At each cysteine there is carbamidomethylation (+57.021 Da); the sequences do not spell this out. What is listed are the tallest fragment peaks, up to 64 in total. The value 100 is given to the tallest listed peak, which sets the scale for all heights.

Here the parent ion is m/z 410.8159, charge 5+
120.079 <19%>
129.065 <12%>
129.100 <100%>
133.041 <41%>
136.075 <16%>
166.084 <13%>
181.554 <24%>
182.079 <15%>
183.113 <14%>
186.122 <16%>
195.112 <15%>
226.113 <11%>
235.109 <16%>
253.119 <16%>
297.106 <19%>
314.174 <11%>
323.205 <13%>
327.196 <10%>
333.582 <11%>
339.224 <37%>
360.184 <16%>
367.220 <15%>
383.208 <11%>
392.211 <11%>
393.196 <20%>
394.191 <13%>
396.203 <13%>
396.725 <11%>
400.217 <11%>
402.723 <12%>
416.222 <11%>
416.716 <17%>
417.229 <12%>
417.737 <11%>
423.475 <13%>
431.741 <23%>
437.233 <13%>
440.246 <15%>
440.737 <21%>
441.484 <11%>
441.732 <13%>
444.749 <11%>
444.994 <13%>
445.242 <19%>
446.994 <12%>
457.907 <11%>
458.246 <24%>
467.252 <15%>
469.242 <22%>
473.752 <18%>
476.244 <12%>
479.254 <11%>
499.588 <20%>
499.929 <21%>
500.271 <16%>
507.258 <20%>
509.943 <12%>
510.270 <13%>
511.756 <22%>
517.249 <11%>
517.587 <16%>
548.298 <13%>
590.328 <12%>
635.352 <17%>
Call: SGKSFKAGVCPPKKSAQCL, good, 90%
PTMs: only the fixed ones | Calculated mass: 2049.0500 Da | Precursor error: -3.3 ppm | From protein: Antileukoproteinase (SLPI, P03973) | Position in protein: 26-44 | Protein's organism: Homo sapiens | Measured neutral mass: 2049.043 Da | Stretches of unproven order: S1-S4, A7-V9, K13-L19
Labelled peaks:
417.737  y7^2
360.184  b4
507.258  b5
635.352  b6
431.741  b9^2
511.756  b10^2
120.079  immonium F
133.041  immonium C(cam)

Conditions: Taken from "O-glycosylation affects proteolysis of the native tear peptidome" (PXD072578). Source species: Homo sapiens. Endogenous (native) tear fluid peptides were profiled to characterise circulating O-glycopeptides and how O-glycan proximity affects proteolytic cleavage. Tear fluid from two individual donors and one pooled sample was analysed label-free without enzymatic digestion. Recorded for this sample: material: tear fluid; extract: endogenous peptides (10 kDa filtrate). Protease treatment was omitted before the peptides were measured. The instrument in this experiment was Orbitrap Eclipse; ions were fragmented by HCD.